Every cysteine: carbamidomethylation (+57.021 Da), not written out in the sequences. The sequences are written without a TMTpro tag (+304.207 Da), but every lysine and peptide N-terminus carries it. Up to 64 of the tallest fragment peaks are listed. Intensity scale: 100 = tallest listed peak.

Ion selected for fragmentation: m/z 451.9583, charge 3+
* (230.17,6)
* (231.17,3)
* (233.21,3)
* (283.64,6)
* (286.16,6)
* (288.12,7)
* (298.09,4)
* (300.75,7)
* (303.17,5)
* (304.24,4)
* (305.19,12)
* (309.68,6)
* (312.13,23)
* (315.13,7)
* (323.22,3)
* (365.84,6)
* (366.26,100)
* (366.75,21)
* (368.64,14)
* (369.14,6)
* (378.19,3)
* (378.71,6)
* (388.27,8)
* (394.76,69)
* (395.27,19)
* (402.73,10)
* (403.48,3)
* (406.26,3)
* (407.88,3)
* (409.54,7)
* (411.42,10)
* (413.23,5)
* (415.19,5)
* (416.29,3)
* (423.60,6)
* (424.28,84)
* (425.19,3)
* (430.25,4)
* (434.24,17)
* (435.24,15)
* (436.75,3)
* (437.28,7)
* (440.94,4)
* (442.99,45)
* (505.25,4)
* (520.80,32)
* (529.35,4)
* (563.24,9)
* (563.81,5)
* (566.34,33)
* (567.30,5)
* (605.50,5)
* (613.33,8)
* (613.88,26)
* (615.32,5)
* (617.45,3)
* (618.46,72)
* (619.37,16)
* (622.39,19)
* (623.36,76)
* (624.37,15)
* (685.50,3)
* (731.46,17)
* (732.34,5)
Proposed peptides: {"VTLLGDK": "probable, 95%"}
Molecular formula: C49[13C]14H110N10[15N]4O17; Theoretical neutral mass: 1352.8524 Da; Mass error: +0.5 ppm; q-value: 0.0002; Precursor neutral mass: 1352.853 Da
Ions assigned: 566.34 -> y2 +DK; 623.36 -> y3 +G; 312.13 -> y3²⁺; 368.64 -> y4²⁺ +L; 505.25 -> b2 +VT; 618.46 -> b3 +L; 731.46 -> b4 +L; 366.26 -> b4²⁺; 394.76 -> b5²⁺ +G; 434.24 -> y1-NH3; 567.30 -> y2 M+1; 619.37 -> b3 M+1; 624.37 -> y3 M+1; 732.34 -> b4 M+1

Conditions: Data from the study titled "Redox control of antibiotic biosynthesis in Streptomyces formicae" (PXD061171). The sample is from Streptomyces formicae. Sample conditions: material: whole-cell biomass; medium: SFM agar; time: 5 days growth. Digested with trypsin. Instrument: Orbitrap Eclipse (fragmentation by CID). Fragment tolerance: 0.5 m/z.